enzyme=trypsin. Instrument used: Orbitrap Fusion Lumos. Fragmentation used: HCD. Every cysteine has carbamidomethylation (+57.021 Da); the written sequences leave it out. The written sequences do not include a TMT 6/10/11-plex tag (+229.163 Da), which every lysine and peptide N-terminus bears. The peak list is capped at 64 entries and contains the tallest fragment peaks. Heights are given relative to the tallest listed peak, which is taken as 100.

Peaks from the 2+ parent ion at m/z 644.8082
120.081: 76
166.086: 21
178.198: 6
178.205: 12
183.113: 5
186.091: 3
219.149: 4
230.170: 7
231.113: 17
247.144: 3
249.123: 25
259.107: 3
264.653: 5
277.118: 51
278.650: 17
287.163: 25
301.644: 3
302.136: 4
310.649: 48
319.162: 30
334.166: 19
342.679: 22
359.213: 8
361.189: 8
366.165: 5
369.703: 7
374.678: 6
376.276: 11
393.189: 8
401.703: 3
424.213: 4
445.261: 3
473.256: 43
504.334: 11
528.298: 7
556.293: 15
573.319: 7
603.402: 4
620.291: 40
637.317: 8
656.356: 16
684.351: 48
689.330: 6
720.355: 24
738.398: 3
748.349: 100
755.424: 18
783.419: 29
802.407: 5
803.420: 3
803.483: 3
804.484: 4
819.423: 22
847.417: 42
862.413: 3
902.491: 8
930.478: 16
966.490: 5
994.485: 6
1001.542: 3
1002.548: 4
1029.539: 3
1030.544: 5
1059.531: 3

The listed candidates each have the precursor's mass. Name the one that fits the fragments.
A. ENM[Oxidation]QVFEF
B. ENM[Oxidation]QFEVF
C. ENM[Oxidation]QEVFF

The answer is A, ENM[Oxidation]QVFEF. In terms of matched b and y ions, the counts are 7 for A, 5 for B and 5 for C.

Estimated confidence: 0.99
Identified fragments:
748.349 → b(4)
120.081 → immonium F
277.118 → y(2)-H2O
684.351 → b(4)-CH4SO
473.256 → b(2)
847.417 → b(5)
620.291 → b(3)
783.419 → b(5)-CH4SO
720.355 → a(4)
819.423 → a(5)
166.086 → y(1)
556.293 → b(3)-CH4SO
359.213 → b(1)
230.170 → intact tag
994.485 → b(6)
966.490 → a(6)
445.261 → a(2)
1059.531 → b(7)-CH4SO